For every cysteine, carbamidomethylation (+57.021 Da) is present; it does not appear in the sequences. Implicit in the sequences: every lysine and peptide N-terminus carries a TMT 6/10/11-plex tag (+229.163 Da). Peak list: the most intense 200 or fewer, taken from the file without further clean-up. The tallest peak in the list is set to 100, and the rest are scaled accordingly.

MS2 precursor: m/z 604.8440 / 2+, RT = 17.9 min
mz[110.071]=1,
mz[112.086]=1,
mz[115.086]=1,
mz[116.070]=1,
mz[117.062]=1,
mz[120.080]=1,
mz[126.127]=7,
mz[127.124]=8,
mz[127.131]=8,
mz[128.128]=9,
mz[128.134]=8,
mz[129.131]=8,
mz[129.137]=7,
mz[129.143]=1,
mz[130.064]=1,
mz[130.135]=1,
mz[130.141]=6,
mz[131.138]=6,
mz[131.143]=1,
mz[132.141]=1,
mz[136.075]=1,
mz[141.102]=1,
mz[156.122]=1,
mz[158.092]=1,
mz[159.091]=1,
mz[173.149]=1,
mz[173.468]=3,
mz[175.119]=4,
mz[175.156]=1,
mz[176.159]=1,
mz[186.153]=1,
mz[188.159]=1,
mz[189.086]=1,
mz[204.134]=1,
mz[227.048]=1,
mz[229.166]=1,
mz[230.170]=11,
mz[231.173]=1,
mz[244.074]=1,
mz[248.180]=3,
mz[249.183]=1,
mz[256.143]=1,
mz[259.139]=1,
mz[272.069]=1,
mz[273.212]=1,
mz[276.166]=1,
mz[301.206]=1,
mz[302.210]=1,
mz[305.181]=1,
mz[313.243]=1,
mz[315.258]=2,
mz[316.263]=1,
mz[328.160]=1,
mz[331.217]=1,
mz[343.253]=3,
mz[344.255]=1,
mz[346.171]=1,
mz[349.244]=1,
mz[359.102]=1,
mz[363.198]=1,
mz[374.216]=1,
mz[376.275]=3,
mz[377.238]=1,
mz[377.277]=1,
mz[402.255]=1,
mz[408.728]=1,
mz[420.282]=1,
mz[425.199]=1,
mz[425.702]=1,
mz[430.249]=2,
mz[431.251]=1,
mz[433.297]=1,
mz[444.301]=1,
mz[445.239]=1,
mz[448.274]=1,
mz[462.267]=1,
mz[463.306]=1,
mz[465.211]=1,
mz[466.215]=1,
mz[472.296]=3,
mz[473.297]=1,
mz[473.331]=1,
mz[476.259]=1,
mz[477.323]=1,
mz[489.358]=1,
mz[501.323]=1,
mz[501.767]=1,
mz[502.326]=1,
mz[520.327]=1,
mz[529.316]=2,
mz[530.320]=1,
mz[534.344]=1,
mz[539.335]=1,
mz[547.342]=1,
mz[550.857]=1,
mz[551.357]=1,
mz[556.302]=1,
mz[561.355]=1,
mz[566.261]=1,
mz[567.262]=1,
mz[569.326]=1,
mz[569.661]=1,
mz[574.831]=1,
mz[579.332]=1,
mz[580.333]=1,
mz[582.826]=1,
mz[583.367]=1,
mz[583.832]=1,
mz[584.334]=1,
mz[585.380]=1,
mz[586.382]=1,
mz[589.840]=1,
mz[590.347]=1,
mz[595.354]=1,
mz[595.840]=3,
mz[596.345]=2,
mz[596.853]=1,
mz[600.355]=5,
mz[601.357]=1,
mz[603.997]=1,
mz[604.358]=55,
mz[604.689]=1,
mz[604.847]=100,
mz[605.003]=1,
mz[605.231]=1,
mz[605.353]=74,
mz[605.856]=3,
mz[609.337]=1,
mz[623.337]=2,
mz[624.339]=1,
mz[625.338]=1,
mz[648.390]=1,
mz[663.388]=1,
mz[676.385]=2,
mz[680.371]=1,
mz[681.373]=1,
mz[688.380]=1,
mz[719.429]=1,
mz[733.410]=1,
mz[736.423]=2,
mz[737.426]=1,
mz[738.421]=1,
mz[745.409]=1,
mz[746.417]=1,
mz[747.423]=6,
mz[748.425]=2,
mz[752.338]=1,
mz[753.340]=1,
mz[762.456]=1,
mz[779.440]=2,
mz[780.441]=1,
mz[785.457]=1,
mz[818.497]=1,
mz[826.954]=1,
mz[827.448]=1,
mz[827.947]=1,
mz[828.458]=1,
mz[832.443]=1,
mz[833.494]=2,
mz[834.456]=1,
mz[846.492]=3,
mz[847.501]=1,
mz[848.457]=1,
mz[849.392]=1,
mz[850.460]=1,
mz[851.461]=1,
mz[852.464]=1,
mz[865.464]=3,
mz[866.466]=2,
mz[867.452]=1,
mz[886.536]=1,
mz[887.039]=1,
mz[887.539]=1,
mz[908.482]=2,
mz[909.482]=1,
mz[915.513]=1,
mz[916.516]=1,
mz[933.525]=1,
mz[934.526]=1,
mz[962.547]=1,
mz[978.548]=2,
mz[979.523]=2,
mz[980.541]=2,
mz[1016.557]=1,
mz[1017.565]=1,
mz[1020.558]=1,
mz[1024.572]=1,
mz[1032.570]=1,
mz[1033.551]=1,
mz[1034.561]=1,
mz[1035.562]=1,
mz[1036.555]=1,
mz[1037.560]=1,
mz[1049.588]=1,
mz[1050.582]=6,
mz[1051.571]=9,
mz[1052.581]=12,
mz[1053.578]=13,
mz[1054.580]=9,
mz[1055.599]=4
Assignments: 175.119 y1 +R; 276.166 y2 +T; 363.198 y3 +S; 462.267 y4 +V; 609.337 y5 +F; 680.371 y6 +A; 779.440 y7 +V; 908.482 y8 +E; 301.206 b1 +A; 430.249 b2 +E; 529.316 b3 +V; 600.355 b4 +A; 747.423 b5 +F; 846.492 b6 +V; 933.525 b7 +S; 1034.561 b8 +T; 158.092 y1-NH3; 259.139 y2-NH3; 346.171 y3-NH3; 445.239 y4-NH3; 915.513 b7-H2O; 1016.557 b8-H2O; 273.212 a1; 402.255 a2; 501.323 a3; 719.429 a5; 818.497 a6; 595.840 precursor-H2O^2+; 604.847 precursor^2+; 112.086 Imm-R-NH3; 120.080 Imm-F; 230.170 whole tag; 126.127 reporter ion; 127.124 reporter ion; 127.131 reporter ion; 128.128 reporter ion; 128.134 reporter ion; 129.131 reporter ion; 129.137 reporter ion; 129.143 reporter ion; 130.135 reporter ion; 130.141 reporter ion; 131.138 reporter ion; 131.143 reporter ion; 132.141 reporter ion M+1; 231.173 whole tag M+1; 302.210 b1 M+1; 431.251 b2 M+1; 502.326 a3 M+1; 530.320 b3 M+1; 596.345 precursor-H2O^2+ M+1; 601.357 b4 M+1; 605.353 precursor^2+ M+1; 605.856 precursor^2+ M+2; 681.373 y6 M+1; 748.425 b5 M+1; 780.441 y7 M+1; 847.501 b6 M+1; 909.482 y8 M+1; 916.516 b7-H2O M+1; 934.526 b7 M+1; 1017.565 b8-H2O M+1; 1035.562 b8 M+1
Plausible peptides:
1. AEVAFVSTR, probability 99%
Calculated mass: 1207.6764 Da | Intensity explained: 61% | Protein match: Putative pre-mRNA splicing protein (CTHT_0038140, G0S8A6) | Residues: 737-745 | Organism: Chaetomium thermophilum | Neutral mass: 1207.673 Da
Probable second peptide in the scan: FAVEGTK (2+), giving 376.275 y1; 448.274 b2; 477.323 y2; 534.344 y3; 547.342 b3; 663.388 y4; 676.385 b4; 733.410 b5; 762.456 y5; 833.494 y6; 834.456 b6

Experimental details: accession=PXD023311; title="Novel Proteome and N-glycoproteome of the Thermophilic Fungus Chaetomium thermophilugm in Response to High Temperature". The sample analysed here came from Thermochaetoides thermophila. Sample conditions: strain: CGMCC 3.17990; material: mycelium; medium: CCM medium; time: 3 days growth; temperature: 30, 50 and 55 °C mixed in one TMT set; fraction: 7. Protein cleavage by trypsin. Acquisition: HCD on Q Exactive Plus.